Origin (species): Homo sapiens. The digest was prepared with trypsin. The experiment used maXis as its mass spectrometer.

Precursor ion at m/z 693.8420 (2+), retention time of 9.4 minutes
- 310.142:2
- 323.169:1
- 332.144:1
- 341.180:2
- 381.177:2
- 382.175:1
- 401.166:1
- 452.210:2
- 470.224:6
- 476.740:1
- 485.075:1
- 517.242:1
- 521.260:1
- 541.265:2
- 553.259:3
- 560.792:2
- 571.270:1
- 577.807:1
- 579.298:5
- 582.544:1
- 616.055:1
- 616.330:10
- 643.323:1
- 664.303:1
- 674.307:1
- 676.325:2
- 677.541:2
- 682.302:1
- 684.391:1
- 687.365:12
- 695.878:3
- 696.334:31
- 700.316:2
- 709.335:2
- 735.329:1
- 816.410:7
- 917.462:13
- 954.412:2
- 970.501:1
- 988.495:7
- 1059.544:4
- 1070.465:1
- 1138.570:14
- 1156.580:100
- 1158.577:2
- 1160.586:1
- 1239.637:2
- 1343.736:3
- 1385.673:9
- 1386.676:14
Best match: ETPAATEAPSSTPK, 99%
PTMs: none
Elemental formula: C58H95N15O24
Monoisotopic mass: 1385.6674 Da
Mass error: +1.4 ppm
Backbone bonds with an ion: 7 of 13
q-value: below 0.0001
Protein match: Brain acid soluble protein 1 (BASP1, P80723)
Residues: 185-198
Residues whose order the peaks leave open: E1-T2, P9-K14
Fragment annotation:
* 1156.580 = y(12)
* 1138.570 = y(12)-H2O
* 1386.676 = precursor
* 917.462 = y(9)
* 687.365 = y(7)
* 616.330 = y(6)
* 988.495 = y(10)
* 816.410 = y(8)
* 470.224 = b(5)
* 1059.544 = y(11)
* 553.259 = b(6)-H2O
* 381.177 = b(4)-H2O
* 310.142 = b(3)-H2O
* 1239.637 = y(13)-H2O
* 452.210 = b(5)-H2O
* 541.265 = int(PAATEA)
* 341.180 = int(TPAA)
* 700.316 = b(7)
* 682.302 = b(7)-H2O
* 571.270 = b(6)
* 521.260 = y(11)-H2O 2+